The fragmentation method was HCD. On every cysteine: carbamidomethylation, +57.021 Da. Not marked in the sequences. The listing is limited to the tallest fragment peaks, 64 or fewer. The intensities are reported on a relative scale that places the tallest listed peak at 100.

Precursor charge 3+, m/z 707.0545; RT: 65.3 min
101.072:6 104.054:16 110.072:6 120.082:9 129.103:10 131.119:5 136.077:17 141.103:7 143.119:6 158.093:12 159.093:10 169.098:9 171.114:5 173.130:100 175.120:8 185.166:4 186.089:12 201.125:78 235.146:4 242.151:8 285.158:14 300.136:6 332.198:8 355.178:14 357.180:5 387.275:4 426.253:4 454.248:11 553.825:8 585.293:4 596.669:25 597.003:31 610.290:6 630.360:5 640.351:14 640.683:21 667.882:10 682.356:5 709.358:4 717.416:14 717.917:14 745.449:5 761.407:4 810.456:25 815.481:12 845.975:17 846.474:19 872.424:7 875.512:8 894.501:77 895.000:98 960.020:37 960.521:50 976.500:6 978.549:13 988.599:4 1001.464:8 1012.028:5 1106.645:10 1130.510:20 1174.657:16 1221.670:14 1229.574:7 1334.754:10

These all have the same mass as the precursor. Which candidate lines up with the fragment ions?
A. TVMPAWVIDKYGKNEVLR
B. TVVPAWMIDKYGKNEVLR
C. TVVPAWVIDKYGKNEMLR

Best fit: A
Matched ions (b and y): 16 for A, 12 for B and 3 for C.

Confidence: very strong, 99%
Identified fragments:
- immonium M, 104.054
- immonium Y, 136.077
- int PA-CO, 141.103
- y1-NH3, 158.093
- immonium W, 159.093
- int PA, 169.098
- a2, 173.130
- y1, 175.120
- b2, 201.125
- int PAW, 355.178
- y3, 387.275
- int PAWV, 454.248
- y9^2+, 553.825
- y15^3+, 596.669
- y15^3+ 13C, 597.003
- y5, 630.360
- y16^3+, 640.351
- y16^3+ 13C, 640.683
- y11^2+, 667.882
- y12^2+, 717.416
- y12^2+ 13C, 717.917
- y13^2+, 810.456
- y7, 815.481
- y14^2+, 845.975
- y14^2+ 13C, 846.474
- y15^2+, 894.501
- y15^2+ 13C, 895.000
- y16^2+, 960.020
- y16^2+ 13C, 960.521
- y8, 978.549
- y9, 1106.645
- y10, 1221.670
- y11, 1334.754